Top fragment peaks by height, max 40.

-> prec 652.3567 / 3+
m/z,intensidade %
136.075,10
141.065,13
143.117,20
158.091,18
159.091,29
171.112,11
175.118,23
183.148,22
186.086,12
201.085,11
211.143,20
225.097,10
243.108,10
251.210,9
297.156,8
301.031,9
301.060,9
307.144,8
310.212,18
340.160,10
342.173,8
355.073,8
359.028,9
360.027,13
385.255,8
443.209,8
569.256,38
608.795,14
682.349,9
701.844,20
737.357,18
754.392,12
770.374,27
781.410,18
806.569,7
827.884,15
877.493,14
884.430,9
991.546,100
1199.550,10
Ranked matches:
- AVGNAVGANPLPIVIPC[Carbamidomethyl]HR, 0.90
Elemental formula: C86H143N27O23S | Theoretical neutral mass: 1954.0571 Da | Share of listed intensity explained: 57% | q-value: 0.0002 | Protein: Methylated-DNA--protein-cysteine methyltransferase (ogt, A0A0K2GK77) | Position in protein: 125-143 | Measured neutral mass: 1954.048 Da | Residues the ladder does not order: A1-V2, G3-N4, A5-N9, P10-L11, P12-I13, P16-H18
Fragment annotation:
| m/z | ion |
|---|---|
| 175.118 | y1 |
| 569.256 | y4 |
| 682.349 | y5 |
| 781.410 | y6 |
| 991.546 | y8 |
| 171.112 | b2 |
| 342.173 | b4 |
| 754.392 | b9 |
| 158.091 | y1-NH3 |
| 737.357 | b9-NH3 |
| 143.117 | a2 |
| 183.148 | int PL-CO |
| 186.086 | int NA |
| 211.143 | int PL |
| 243.108 | int GNA |
| 310.212 | int PIV |
| 340.160 | int GANP |

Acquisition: Source species: Nitrospira moscoviensis. Sample details: run type: fraction series; strain: M-1; genome: NZ_CP011801.1; material: cells; medium: NOB mineral salts medium with nitrite; setting: membrane bioreactor, steady state; extract: soluble protein fraction, high pH reversed-phase fractionated; fraction: high pH fraction 7. Digestion was done with trypsin. MS/MS acquired on Q Exactive.